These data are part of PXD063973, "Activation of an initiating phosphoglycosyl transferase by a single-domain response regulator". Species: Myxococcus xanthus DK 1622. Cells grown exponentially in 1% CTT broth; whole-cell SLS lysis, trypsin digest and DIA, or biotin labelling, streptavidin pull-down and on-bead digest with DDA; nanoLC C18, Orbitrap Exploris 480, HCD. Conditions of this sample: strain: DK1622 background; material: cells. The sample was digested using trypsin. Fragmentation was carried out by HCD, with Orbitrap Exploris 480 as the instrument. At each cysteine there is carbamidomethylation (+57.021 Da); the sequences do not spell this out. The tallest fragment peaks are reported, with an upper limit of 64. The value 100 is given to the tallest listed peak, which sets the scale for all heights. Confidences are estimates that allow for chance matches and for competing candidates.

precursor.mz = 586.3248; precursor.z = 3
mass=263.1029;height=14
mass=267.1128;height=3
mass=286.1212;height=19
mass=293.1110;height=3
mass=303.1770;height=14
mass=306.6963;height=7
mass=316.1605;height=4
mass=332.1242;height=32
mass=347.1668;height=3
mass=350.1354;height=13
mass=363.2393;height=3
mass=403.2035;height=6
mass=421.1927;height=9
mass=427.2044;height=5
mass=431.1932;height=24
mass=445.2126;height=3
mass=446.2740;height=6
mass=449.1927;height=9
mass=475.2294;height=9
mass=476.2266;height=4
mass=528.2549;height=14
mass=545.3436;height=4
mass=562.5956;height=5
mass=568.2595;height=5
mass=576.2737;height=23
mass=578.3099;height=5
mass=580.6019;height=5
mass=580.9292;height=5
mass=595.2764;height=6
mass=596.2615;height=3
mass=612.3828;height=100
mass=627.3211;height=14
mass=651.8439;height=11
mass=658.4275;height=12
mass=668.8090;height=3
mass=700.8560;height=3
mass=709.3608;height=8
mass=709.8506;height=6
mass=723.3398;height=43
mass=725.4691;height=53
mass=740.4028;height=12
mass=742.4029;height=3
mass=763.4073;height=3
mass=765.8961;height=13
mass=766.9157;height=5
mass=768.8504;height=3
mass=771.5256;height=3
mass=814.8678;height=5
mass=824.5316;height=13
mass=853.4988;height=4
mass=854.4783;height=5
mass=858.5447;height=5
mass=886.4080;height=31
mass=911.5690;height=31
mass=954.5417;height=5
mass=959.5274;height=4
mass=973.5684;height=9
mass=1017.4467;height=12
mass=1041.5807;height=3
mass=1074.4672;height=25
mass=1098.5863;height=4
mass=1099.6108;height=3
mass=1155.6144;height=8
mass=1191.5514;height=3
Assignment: LLLDFGGSTLLVTHDR
Assignment confidence: probable, 90%
Chemical formula: C79H129N21O24 | Theoretical neutral mass: 1755.9519 Da | Mass error: +0.4 ppm | Intensity explained: 15% | Backbone bonds with an ion: 12 of 15 | Protein match: ABC transporter, ATP-binding protein (MXAN_2407, Q1D9P6) | Location: 485-500 | Taxon: Myxococcus xanthus | Neutral mass: 1755.953 Da | Order taken from the database: H14-R16
Peak labels: 427.2044 is y3, 528.2549 is y4, 578.3099 is y11++, 627.3211 is y5, 651.8439 is y12++, 700.8560 is y13-NH3++, 709.3608 is y13++, 740.4028 is y6, 765.8961 is y14++, 853.4988 is y7, 954.5417 is y8, 1041.5807 is y9, 1098.5863 is y10, 1155.6144 is y11